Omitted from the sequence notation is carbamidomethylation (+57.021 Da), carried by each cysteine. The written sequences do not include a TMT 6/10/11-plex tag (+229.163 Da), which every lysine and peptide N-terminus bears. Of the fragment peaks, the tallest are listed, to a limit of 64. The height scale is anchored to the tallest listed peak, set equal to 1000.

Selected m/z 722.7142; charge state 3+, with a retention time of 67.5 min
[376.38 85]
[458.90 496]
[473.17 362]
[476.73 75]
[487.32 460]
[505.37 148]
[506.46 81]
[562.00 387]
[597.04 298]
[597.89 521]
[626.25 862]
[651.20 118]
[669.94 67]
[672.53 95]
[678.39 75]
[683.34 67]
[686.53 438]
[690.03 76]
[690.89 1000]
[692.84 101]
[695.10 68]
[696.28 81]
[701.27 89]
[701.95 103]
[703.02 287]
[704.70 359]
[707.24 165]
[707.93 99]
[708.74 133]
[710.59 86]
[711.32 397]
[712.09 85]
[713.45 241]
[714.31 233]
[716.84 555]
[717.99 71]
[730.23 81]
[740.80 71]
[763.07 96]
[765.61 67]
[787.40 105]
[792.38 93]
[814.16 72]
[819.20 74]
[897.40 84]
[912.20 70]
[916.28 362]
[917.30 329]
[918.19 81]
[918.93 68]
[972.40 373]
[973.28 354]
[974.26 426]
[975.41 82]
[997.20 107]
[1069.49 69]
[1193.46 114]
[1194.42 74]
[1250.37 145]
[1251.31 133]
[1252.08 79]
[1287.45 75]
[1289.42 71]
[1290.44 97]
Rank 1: NQPSPQAGLAGPGPAGYGAAR 75%
Neutral mass: 2165.121 Da
Assignments: 626.25: b11++; 716.84: precursor-H2O+++; 458.90: y10++; 487.32: y11++; 916.28: y10; 597.04: b10++; 703.02: b13++; 707.24: y16++; 1250.37: b11; 1251.31: b11 iso1; 1193.46: b10; 787.40: b15++; 897.40: b17++; 819.20: y9; 1194.42: b10 iso1; 912.20: y20++

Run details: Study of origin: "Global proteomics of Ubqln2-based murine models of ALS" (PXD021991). The study's record names Homo sapiens and Mus musculus. Recorded for this sample: material: hippocampus; tmt channels: Ubqln2 knockout and wild type littermates mixed; method: TMT10-plex SPS-MS3, Orbitrap Fusion; fraction: 12. Proteins were proteolysed with trypsin. Dissociation method: CID. Fragments were measured at unit resolution, so match them within 0.5 m/z.